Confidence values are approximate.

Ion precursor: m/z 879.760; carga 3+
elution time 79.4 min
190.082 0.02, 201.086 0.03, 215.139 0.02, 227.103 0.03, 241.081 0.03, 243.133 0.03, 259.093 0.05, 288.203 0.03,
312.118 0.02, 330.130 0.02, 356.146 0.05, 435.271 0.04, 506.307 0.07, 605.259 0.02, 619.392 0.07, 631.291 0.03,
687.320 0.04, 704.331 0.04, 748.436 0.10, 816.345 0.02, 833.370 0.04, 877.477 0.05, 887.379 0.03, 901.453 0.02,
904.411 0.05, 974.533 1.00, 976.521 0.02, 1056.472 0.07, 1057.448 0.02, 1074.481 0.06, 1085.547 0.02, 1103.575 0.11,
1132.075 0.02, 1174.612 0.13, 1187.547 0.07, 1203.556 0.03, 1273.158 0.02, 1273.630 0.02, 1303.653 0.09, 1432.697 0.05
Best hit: LNTEM[+15.9949]VEASTLEEAEPEEIAFIR (99%)
Modified residues: oxidation on M5 | Intensity explained: 85% | Backbone bonds with an ion: 15 of 22 | From protein: Glutamate synthase [NADH] (SMACR_02431, A0A8S8ZNE8) | Position in protein: 1492-1514 | Organism: Sordaria macrospora | Order not fixed by the main ion series: L1-M5, S9-L11, I22-R23
Fragment annotation: y2 at 288.203, y3 at 435.271, y4 at 506.307, y5 at 619.392, y6 at 748.436, y7 at 877.477, y8 at 974.533, y9 at 1103.575, y10 at 1174.612, y11 at 1303.653, y12 at 1432.697, b5 at 605.259, b6 at 704.331, b7 at 833.370, b8 at 904.411, b7-NH3 at 816.345, b8-NH3 at 887.379, b10-H2O at 1074.481, int(EA) at 201.086, int(TL) at 215.139, int(EP) at 227.103, int(EE-H2O) at 241.081, int(LE) at 243.133, int(EE) at 259.093, int(EEA-H2O) at 312.118, int(EEA) at 330.130, int(EPE) at 356.146

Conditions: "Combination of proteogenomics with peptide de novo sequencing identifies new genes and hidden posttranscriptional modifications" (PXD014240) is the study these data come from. Biological source: Sordaria macrospora. The protein sample was treated with trypsin for digestion.